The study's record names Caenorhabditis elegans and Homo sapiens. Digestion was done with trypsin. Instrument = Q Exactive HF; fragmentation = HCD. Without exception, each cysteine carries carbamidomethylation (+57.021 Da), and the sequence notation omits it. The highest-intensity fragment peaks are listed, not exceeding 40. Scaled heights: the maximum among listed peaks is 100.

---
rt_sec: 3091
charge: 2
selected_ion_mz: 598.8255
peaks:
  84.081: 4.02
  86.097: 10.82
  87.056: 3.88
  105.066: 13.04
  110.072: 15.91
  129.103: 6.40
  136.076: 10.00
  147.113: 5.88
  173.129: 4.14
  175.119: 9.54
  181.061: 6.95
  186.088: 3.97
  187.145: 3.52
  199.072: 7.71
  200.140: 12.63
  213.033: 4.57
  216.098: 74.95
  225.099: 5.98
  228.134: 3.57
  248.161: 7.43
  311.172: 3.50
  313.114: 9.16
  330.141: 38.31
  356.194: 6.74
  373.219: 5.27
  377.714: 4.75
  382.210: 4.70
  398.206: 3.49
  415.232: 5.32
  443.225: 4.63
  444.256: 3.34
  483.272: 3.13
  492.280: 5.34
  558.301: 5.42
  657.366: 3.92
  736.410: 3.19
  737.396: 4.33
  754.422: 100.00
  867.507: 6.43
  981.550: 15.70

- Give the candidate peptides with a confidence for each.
  - SQNIPVNAPTR (99%)

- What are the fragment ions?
  - 175.12: y1
- 373.22: y3
- 444.26: y4
- 558.30: y5
- 657.37: y6
- 754.42: y7
- 377.71: y7(2+)
- 867.51: y8
- 981.55: y9
- 216.10: b2
- 330.14: b3
- 443.23: b4
- 356.19: y3-NH3
- 736.41: y7-H2O
- 737.40: y7-NH3
- 199.07: b2-NH3
- 313.11: b3-NH3
- 415.23: a4
- 186.09: int NA
- 200.14: int NI-CO
- 228.13: int NI
- 311.17: int PVN
- 382.21: int PVNA
- 86.10: imm(L/I)
- 87.06: imm(N)

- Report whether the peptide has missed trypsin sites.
  No missed cleavages.